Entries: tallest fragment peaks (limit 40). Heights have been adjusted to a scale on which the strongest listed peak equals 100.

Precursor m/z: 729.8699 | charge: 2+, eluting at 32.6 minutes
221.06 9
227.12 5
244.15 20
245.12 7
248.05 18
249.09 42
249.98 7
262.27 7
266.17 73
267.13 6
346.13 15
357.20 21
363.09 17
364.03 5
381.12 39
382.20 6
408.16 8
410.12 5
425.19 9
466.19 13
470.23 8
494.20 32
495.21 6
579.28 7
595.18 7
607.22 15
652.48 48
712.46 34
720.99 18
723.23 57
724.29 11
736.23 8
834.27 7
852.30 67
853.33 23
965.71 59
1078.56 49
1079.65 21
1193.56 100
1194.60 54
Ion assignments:
y11+	1193.56
b2+	266.17
y8+	852.30
y9+	965.71
y7+	723.23
y11+ isotope	1194.60
y10+	1078.56
y6+	652.48
b2-NH3+	249.09
b3+	381.12
b4+	494.20
y8+ isotope	853.33
y10+ isotope	1079.65
y2-H2O+	244.15
b2-H2O+	248.05
parent-H2O++	720.99
b3-H2O+	363.09
b5+	607.22
a4+	466.19
y7+ isotope	724.29
y3+	425.19
b6+	736.23
y3-NH3+	408.16
y5+	595.18
y2+	262.27
a5+	579.28
y8-H2O+	834.27
b3+ isotope	382.20
b4+ isotope	495.21
Hits: {"HQDLIEAGGLYSR": 0.99}
Modifications: none
Elemental formula: C63H99N19O21
Error: -0.7 ppm
Explained intensity: 87%
Backbone bonds with an ion: 9 of 12
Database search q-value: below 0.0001
Order not shown by the fragments: H1-Q2, G9-L10, S12-R13

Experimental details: Sample from Bacillus subtilis subsp. subtilis NCIB 3610 = ATCC 6051 = DSM 10. Cleavage enzyme: trypsin. Fragmentation was done with HCD. Fragment m/z values are accurate only to about 0.5.